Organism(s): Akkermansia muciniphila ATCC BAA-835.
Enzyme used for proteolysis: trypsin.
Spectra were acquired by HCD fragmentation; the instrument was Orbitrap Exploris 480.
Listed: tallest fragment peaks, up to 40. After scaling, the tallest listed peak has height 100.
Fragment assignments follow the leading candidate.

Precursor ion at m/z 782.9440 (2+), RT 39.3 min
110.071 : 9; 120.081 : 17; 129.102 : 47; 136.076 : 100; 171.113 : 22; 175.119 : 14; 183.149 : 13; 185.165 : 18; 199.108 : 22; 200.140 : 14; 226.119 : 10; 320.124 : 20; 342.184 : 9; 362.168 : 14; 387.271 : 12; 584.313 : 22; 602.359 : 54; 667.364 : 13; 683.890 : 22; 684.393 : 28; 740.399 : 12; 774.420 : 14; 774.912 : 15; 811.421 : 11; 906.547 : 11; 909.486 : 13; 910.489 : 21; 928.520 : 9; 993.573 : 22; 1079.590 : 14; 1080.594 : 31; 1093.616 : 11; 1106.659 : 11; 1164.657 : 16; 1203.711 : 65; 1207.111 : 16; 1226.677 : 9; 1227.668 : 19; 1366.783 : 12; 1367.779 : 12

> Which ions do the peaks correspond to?
175.119 = y1; 387.271 = y3; 906.547 = y7; 993.573 = y8; 1106.659 = y9; 1203.711 = y10; 602.359 = y10^2; 1366.783 = y11; 683.890 = y11^2; 199.108 = b2; 362.168 = b3; 171.113 = a2; 774.420 = p-NH3^2; 136.076 = Y immonium; 684.393 = y11^2 iso1; 1367.779 = y11 iso1

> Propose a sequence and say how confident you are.
TPYPLSYLKDVIR
Certainty: 0.99
Alternatives: -

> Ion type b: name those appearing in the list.
b2 and b3.